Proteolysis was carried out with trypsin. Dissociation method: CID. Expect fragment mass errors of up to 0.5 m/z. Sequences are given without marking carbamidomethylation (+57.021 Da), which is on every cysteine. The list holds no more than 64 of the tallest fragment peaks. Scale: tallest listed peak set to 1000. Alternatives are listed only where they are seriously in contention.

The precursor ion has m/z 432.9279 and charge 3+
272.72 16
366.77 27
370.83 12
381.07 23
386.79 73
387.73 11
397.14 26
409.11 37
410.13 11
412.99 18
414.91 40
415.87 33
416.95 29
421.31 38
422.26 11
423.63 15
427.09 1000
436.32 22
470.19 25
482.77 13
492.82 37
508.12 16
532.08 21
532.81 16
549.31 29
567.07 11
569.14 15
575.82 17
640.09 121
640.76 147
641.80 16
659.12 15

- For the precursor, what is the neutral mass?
  1295.762 Da, the result of (m/z minus 1.00728) times 3.

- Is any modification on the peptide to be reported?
  No.

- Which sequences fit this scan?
  QALIVLDHFLK
Est. probability: 0.99

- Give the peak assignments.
  y6++ = 386.79, y7++ = 436.32, y8++ = 492.82, y9++ = 549.31, p-H2O+++ = 427.09

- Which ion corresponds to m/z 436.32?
  The identity of the m/z 436.32 peak is y7++: the last 7 residues (VLDHFLK), charge 2+.

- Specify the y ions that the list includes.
  y6, y7, y8 and y9.

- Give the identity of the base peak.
  Peak at m/z 427.09, assigned p-H2O+++: the whole peptide after loss of water.